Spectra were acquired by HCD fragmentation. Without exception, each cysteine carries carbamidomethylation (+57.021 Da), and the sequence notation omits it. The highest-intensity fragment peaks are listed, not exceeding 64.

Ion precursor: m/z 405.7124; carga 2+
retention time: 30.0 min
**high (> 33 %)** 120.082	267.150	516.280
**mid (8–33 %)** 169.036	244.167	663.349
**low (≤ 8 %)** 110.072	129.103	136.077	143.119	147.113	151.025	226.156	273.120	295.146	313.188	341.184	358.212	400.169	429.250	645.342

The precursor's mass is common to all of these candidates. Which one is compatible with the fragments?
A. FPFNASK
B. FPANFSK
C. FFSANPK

Candidate C, FFSANPK. Matched b and y fragment ions: 2 for A, 2 for B and 7 for C.

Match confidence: 0.99
Peak annotations: 147.11 (y1), 244.17 (y2), 358.21 (y3), 429.25 (y4), 516.28 (y5), 663.35 (y6), 295.15 (b2), 129.10 (y1-H2O), 226.16 (y2-H2O), 341.18 (y3-NH3), 645.34 (y6-H2O), 267.15 (a2), 273.12 (SAN internal), 120.08 (F immonium)